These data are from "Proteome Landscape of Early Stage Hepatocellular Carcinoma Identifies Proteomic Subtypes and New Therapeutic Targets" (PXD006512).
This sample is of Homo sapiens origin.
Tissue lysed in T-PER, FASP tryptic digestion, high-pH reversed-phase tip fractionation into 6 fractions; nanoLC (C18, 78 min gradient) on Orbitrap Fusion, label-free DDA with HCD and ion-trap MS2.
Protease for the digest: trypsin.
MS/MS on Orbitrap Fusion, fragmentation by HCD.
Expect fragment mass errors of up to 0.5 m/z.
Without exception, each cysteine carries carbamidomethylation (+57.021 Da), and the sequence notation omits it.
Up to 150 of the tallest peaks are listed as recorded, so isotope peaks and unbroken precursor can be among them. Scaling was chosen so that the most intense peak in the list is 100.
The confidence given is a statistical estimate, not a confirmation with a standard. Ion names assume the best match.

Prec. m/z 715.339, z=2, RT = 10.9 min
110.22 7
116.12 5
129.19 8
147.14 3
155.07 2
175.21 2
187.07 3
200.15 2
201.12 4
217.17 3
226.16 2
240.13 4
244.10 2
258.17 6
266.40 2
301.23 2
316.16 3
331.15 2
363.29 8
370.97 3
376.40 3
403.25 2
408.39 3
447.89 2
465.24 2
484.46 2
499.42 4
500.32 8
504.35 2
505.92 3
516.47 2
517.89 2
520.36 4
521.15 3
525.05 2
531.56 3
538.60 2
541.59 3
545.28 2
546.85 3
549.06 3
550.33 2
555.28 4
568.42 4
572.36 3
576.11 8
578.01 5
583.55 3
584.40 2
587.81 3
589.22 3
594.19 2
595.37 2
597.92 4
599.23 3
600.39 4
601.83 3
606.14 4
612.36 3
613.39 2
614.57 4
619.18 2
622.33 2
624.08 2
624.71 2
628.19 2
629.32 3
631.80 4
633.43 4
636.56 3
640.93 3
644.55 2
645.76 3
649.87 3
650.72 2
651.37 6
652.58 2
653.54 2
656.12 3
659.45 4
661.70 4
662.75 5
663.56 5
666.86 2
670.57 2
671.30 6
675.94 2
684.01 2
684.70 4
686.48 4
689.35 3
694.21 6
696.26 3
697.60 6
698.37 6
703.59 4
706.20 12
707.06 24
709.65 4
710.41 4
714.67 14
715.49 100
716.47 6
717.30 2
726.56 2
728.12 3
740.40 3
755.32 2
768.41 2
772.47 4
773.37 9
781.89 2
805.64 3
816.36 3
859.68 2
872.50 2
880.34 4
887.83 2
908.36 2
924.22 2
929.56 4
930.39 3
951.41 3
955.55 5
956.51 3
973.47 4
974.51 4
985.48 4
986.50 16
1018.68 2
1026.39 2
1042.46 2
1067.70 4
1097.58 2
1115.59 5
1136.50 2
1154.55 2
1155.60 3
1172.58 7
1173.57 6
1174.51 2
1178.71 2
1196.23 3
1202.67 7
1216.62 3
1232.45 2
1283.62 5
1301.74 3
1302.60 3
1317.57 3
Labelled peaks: 147.14 [y(1) +K] | 363.29 [y(3) +SE] | 500.32 [y(4) +H] | 973.47 [y(8)] | 1172.58 [y(10) +AQ] | 1301.74 [y(11) +E] | 258.17 [b(2) +KE] | 572.36 [b(5) +AQD] | 816.36 [b(7) +ML] | 1283.62 [b(11)] | 129.19 [y(1)-H2O] | 240.13 [b(2)-H2O] | 555.28 [b(5)-NH3] | 301.23 [a(3)] | 706.20 [precursor-H2O++] | 110.22 [imm. H] | 1173.57 [y(10) iso1]
Interpretation: KEAQDMLNHSEK (0.99)
PTMs: none; Formula: C58H96N18O22S; Calculated monoisotopic mass: 1428.6667 Da; Explained intensity: 14%; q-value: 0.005; Species: Homo sapiens; Order not shown by the fragments: A3-Q4, M6-L7, S10-E11